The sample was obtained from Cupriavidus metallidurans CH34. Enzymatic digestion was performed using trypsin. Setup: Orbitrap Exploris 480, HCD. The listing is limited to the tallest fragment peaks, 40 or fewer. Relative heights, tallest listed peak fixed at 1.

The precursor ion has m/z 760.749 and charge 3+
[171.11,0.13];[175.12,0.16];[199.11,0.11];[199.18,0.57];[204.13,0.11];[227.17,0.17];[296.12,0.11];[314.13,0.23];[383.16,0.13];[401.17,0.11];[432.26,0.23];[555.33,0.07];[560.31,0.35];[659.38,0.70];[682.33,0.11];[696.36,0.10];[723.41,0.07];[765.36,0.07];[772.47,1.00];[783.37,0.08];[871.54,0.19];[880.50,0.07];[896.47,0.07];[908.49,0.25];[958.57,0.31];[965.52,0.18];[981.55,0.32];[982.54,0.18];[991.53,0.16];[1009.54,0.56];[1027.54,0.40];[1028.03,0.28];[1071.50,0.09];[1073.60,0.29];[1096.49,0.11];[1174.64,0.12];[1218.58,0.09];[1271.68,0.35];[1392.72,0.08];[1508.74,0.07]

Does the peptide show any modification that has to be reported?
None to report.

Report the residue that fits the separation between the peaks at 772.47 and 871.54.
The step is 99.07; valine (V) has residue mass 99.07 and matches it.

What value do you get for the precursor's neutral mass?
2279.225 Da, where the mass equals 3 times (m/z − 1.00728).

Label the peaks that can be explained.
int(IG) 171.11, y1 175.12, int(TP) 199.11, a2 199.18, b2 227.17, int(PTD-H2O) 296.12, int(PTD) 314.13, int(PTDS) 401.17, y4 432.26, b5 555.33, y5 560.31, y6 659.38, b14-H2O^2 696.36, b7 723.41, y7 772.47, y8 871.54, a9 880.50, b9 908.49, y9 958.57, a10 981.55, b10-H2O 991.53, b10 1009.54, y20^2 1027.54, y10 1073.60, y11 1174.64, y12 1271.68

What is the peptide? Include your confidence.
LIGDRPAGQTPTDSVIVQSAVR (secure)